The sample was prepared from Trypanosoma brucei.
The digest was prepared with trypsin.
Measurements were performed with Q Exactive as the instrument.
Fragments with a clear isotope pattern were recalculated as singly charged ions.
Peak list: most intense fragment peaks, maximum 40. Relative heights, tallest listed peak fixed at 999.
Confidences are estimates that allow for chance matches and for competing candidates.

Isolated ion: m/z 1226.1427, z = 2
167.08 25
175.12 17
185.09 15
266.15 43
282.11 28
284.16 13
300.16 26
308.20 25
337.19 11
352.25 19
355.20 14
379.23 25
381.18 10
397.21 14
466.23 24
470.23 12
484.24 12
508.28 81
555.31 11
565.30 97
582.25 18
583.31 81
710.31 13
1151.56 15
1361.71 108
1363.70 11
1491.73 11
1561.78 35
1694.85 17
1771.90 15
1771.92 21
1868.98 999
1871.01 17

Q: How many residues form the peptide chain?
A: 22 amino acid residues.

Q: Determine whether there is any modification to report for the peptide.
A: Negative.

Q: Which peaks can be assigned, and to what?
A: {"y16": 1868.98, "y11": 1361.71, "b6-H2O": 565.30, "b6": 583.31, "int(PPIAE)": 508.28, "int(PSV-H2O)": 266.15, "y13": 1561.78, "b3": 300.16, "int(PPIA)": 379.23, "int(PPI)": 308.20, "int(PS-H2O)": 167.08, "b5-H2O": 466.23, "y15": 1771.92, "y4": 582.25, "y1": 175.12, "int(PS)": 185.09, "y9": 1151.56, "b4": 397.21, "y5": 710.31, "int(PSV)": 284.16, "b5": 484.24, "a6": 555.31}

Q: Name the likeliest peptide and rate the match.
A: ALDPSVPPIAEPISQLLQYEDR
Assignment confidence: 99%

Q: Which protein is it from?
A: adenylate cyclase (Tb07.2F2.270, Q57VK5), residues 811 to 832 (not unique: other genes encoding it, 4).

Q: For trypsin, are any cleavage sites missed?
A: Zero.